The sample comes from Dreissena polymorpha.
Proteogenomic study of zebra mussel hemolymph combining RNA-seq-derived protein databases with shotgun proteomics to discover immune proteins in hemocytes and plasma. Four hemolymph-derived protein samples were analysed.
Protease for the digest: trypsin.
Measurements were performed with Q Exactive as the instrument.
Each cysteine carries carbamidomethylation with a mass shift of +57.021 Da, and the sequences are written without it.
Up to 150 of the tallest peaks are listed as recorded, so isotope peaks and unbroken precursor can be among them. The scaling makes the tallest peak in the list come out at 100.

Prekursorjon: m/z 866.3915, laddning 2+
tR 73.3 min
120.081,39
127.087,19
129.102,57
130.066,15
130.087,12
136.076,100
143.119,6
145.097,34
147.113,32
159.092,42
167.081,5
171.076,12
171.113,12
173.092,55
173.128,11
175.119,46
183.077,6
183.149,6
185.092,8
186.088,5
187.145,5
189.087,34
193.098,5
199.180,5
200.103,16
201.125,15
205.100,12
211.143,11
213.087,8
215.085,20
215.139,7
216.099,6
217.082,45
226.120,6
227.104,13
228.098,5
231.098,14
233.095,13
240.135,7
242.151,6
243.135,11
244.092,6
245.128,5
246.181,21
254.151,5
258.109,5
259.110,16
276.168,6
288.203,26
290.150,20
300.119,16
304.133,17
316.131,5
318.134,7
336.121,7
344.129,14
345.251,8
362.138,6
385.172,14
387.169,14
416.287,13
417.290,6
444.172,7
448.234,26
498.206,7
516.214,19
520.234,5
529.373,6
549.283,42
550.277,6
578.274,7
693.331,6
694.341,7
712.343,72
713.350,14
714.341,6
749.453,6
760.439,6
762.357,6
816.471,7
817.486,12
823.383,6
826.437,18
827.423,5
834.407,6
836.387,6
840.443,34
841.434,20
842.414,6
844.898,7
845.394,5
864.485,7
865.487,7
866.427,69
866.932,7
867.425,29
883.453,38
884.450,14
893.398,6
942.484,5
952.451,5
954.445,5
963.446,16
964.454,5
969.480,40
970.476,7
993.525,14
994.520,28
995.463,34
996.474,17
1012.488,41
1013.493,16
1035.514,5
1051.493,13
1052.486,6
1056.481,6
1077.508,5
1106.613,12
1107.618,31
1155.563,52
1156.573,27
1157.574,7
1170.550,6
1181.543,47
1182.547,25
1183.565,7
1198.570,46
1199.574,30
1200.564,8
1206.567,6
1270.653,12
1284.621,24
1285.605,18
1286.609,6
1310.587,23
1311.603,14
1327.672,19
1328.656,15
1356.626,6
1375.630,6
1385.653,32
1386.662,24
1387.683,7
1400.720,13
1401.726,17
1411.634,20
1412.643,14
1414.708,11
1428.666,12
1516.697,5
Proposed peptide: no peptide assigned